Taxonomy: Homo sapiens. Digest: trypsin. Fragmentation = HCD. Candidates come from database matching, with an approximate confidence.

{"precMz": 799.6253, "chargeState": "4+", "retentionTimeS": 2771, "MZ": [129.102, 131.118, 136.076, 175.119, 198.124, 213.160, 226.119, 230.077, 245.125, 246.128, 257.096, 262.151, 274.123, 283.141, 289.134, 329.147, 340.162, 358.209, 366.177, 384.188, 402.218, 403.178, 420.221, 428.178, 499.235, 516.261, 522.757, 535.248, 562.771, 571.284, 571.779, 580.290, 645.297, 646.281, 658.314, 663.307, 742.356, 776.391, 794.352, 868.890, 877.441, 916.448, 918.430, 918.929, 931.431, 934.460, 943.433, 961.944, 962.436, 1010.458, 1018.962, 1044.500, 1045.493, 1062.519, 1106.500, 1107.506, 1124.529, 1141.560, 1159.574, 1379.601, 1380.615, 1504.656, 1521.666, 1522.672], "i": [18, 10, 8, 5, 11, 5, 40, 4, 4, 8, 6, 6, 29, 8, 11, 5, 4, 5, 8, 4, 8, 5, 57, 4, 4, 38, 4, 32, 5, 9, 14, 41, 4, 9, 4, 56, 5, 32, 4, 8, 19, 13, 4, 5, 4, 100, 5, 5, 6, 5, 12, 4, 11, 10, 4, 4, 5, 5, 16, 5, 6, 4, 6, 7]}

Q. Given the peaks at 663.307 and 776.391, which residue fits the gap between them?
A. The spacing comes out at 113.084. That corresponds to leucine or isoleucine (L/I), residue mass 113.084.

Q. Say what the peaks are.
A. 175.12 y1 +R, 262.15 y2 +S, 420.22 y4 +GT, 535.25 y5 +D, 663.31 y6 +Q, 776.39 y7 +L, 877.44 y8 +T, 934.46 y9 +G, 1062.52 y10 +Q, 1159.57 y11 +P, 580.29 y11++, 1045.49 y19++, 274.12 b2 +IC[+57.0215], 402.22 b3 +K, 516.26 b4 +N, 742.36 b6 +PE, 943.43 b8 +SN, 1106.50 b9 +Y, 1379.60 b11 +C[+57.0215]L, 868.89 b14++ +KND, 918.43 b15++ +V, 961.94 b16++ +S, 1018.96 b17++ +N, 245.13 y2-NH3, 645.30 y6-H2O, 646.28 y6-NH3, 916.45 y9-H2O, 1044.50 y10-H2O, 522.76 y10-H2O++, 1141.56 y11-H2O, 571.28 y11-H2O++, 571.78 y11-NH3++, 499.24 b4-NH3, 1010.46 b17-NH3++, 246.13 a2, 198.12 internal PQ-CO, 226.12 internal PQ, 230.08 internal ND, 283.14 internal PQG, 289.13 internal C[+57.0215]K, 329.15 internal NDV, 340.16 internal NPQ, 384.19 internal PQGT, 403.18 internal C[+57.0215]KN, 428.18 internal NPES, 136.08 Y immonium, 918.93 b15++ iso1, 1107.51 b9 iso1, 1380.62 b11 iso1

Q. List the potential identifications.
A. IC[+57.0215]KNPESNYC[+57.0215]LKNDVSNPQGTLQDGTSR
Certainty: 99%
Alternative assignments: none found

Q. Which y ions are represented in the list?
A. y1, y2, y4, y5, y6, y7, y8, y9, y10, y11 and y19.